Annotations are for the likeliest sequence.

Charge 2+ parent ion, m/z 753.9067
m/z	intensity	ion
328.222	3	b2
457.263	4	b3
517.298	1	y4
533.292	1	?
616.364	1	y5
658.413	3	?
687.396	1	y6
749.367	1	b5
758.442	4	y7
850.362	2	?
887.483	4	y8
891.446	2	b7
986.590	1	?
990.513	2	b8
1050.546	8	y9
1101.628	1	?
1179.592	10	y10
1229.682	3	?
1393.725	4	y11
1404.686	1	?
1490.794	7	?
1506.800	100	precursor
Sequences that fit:
  LK(+86.04)EYEAAVEQLK	high, 90%
Calculated monoisotopic mass: 1505.7977 Da
Precursor mass error: +0.7 ppm
Backbone bonds with an ion: 8 of 11
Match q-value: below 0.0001
Measured neutral mass: 1505.799 Da

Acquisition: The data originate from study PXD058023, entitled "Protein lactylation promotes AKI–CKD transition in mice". The sample derives from Mus musculus. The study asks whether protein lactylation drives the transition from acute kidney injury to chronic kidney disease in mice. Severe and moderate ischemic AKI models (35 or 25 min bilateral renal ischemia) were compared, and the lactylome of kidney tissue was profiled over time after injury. The proteins underwent trypsin digestion. Instrument of acquisition: timsTOF Pro. Note that fragments of known charge are reported as if singly charged.